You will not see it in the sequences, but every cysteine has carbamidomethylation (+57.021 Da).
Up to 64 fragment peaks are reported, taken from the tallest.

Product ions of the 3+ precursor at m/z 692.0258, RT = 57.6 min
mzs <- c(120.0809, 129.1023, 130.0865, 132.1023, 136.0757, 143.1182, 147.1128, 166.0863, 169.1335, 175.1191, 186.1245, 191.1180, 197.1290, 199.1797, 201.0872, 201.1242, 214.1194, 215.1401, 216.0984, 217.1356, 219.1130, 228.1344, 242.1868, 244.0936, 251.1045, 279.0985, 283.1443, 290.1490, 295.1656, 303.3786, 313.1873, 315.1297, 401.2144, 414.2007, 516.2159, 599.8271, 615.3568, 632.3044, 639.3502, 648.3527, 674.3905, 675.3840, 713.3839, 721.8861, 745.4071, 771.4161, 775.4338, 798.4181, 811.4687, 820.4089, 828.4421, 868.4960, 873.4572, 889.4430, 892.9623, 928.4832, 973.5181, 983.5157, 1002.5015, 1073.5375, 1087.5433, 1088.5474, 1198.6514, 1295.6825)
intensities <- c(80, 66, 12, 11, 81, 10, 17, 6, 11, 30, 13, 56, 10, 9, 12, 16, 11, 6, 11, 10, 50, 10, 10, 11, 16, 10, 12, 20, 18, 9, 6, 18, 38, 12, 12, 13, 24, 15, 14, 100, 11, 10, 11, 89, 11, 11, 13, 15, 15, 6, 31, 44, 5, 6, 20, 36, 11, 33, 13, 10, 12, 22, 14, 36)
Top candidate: AFAENVFPSKDGPVTIPER
Estimated confidence: near certain, 99%
Lower-ranked matches: -
Modifications: none
Backbone bonds with an ion: 12 of 18
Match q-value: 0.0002
Observed mass: 2073.056 Da
Residues whose order the peaks leave open: A1-F2, S9-K10, P13-I16, P17-E18
Explained peaks: 175.1191 -> y1+, 401.2144 -> y3+, 811.4687 -> y7+, 868.4960 -> y8+, 983.5157 -> y9+, 1198.6514 -> y11+, 599.8271 -> y11++, 648.3527 -> y12++, 721.8861 -> y13++, 771.4161 -> y14++, 828.4421 -> y15++, 892.9623 -> y16++, 928.4832 -> y17++, 219.1130 -> b2+, 290.1490 -> b3+, 632.3044 -> b6+, 639.3502 -> y12-H2O++, 1073.5375 -> b10-H2O+, 191.1180 -> a2+, 169.1335 -> int(PV-CO), 186.1245 -> int(NV-CO), 197.1290 -> int(PV), 201.0872 -> int(AE), 201.1242 -> int(VT), 214.1194 -> int(NV), 215.1401 -> int(TI), 216.0984 -> int(EN-CO), 244.0936 -> int(EN), 313.1873 -> int(PSK), 315.1297 -> int(AEN), 414.2007 -> int(AENV), 120.0809 -> immonium F

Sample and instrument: Cleavage enzyme: trypsin. The peptide ions were fragmented by HCD.